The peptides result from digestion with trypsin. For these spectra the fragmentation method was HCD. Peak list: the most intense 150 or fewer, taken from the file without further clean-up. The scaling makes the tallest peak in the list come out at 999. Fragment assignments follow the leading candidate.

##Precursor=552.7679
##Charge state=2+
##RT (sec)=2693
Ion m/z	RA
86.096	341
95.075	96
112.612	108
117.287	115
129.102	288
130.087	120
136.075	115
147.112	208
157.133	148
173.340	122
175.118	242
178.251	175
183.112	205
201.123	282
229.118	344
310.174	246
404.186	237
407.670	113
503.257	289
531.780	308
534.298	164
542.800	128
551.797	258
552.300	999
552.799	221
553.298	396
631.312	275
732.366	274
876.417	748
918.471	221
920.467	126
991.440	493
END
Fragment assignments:
m/z 86.096: immonium L/I
m/z 175.118: y1
m/z 201.123: a2
m/z 229.118: b2
m/z 404.186: y3
m/z 503.257: y4
m/z 631.312: y5
m/z 732.366: y6
m/z 876.417: y8
m/z 991.440: y9
Best candidate: LDGSTQVNDR (confident)
Matched intensity: 42% | Bond coverage: 7 of 9 | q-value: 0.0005 | Residues the ladder does not order: G3-S4, N8-D9